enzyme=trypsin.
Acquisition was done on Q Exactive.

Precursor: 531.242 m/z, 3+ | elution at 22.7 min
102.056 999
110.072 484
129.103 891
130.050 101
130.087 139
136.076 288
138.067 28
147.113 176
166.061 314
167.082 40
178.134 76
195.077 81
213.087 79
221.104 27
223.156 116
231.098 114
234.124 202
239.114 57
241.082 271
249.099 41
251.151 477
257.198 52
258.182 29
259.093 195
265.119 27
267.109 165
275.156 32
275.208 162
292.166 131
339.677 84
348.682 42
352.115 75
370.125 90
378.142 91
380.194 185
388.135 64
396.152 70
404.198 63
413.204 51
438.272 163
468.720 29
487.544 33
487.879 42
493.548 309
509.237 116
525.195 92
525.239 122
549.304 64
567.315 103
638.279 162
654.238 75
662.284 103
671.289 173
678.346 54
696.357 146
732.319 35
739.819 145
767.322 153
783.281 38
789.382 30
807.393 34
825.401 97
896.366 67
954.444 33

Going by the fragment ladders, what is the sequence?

Precursor neutral mass is 1590.704 Da (m/z 531.242, charge state 3+).

Series: y; read from: C-terminus; start: water plus a proton (19.018):
y1 147.113: +128.095 = K
y2 275.208: +128.095 = K
y3 438.272: +163.064 = Y
y4 567.315: +129.043 = E
y5 696.357: +129.042 = E
y6 825.401: +129.044 = E
y7 954.444: +129.043 = E
The whole peptide (MH+) lies 637.27 above the last y ion, matching a gap that this step does not resolve

b series, reading in from the N-terminus, initial value a proton (1.007):
b2 251.151: +250.144 = a gap that may be H + L/I (this step gives no order)
b3 380.194: +129.043 = E
b4 509.237: +129.043 = E
b5 638.279: +129.042 = E
b6 767.322: +129.043 = E
b7 896.366: +129.044 = E

The steps fix <gap 250.144>EEEEEEEYKK, where a mass stands for residues that they leave open.

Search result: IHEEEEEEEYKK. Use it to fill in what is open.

250.144 Da is IH, whose residues add up to 250.143.
Its calculated mass is 1590.705 Da, and the precursor gives 1590.704.

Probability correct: 0.99
Peak assignments: immonium E (102.056); y1-H2O (129.103); immonium H (110.072); b2 (251.151); y11^3 (493.548); immonium Y (136.076); int(EE-H2O) (241.082); int(EE) (259.093); b3 (380.194); y1 (147.113); y10^2 (671.289); int(HE) (267.109); y3 (438.272); b5 (638.279); y2 (275.208); b6 (767.322); y5 (696.357); y11^2 (739.819); y1-NH3 (130.087); int(YK) (292.166); p-H2O^3 (525.239); a2 (223.156); b4 (509.237); int(EE-CO) (231.098); y10-H2O^2 (662.284); y4 (567.315); y6 (825.401); int(HEEE) (525.195); int(HEE-H2O) (378.142); int(EEE-H2O) (370.125); y5-H2O^2 (339.677); int(HEE) (396.152); b7 (896.366); int(EEE) (388.135); y4-H2O (549.304); y6-H2O^2 (404.198); int(HE-CO) (239.114); y5-H2O (678.346); y2-H2O (257.198); y6^2 (413.204); y5^2 (348.682); int(HE-H2O) (249.099); y6-H2O (807.393); y7 (954.444); y4-H2O^2 (275.156); y7-H2O^2 (468.720); y2-NH3 (258.182)